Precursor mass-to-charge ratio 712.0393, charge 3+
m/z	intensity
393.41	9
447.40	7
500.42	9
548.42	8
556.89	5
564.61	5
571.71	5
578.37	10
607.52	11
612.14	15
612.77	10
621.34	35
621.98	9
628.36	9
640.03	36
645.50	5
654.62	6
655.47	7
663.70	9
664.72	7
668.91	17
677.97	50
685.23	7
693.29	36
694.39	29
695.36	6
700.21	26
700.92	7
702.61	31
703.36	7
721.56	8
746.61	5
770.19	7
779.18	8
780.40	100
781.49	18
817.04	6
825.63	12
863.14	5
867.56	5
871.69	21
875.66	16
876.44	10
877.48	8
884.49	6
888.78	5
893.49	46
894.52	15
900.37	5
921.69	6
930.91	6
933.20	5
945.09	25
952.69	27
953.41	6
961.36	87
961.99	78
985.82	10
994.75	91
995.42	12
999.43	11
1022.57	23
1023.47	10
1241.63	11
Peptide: VIGNTGDKVDIELSDNAFVK
Reliability: 99%
PTMs: none; Molecular formula: C93H152N24O33; Error: +0.3 ppm; Matched intensity: 61%; Bond coverage: 13 of 19; Order taken from the database: V1-I2, N4-T5, G6-V9, N16-A17
Peak assignments: b8²⁺ or y3 (393.41), b10²⁺ (500.42), b11²⁺ (556.89), y5 (578.37), b12²⁺ (621.34), b13-H2O²⁺ (668.91), b13²⁺ (677.97), y6 (693.29), b14²⁺ (721.56), b15²⁺ (779.18), y7 (780.40), y7 iso1 (781.49), y15²⁺ (825.63), b17²⁺ (871.69), b9 (884.49), y8 (893.49), y8 iso1 (894.52), y17²⁺ (933.20), b18²⁺ (945.09), y18-H2O²⁺ (952.69), y18²⁺ (961.36), b19²⁺ (994.75), b10 (999.43), y9 (1022.57), y9 iso1 (1023.47), b12 (1241.63)

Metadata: Species listed for the study: Bathymodiolus thermophilus and Bathymodiolus azoricus. The sample: material: gill tissue. Digest: trypsin. Fragment tolerance: 0.5 m/z.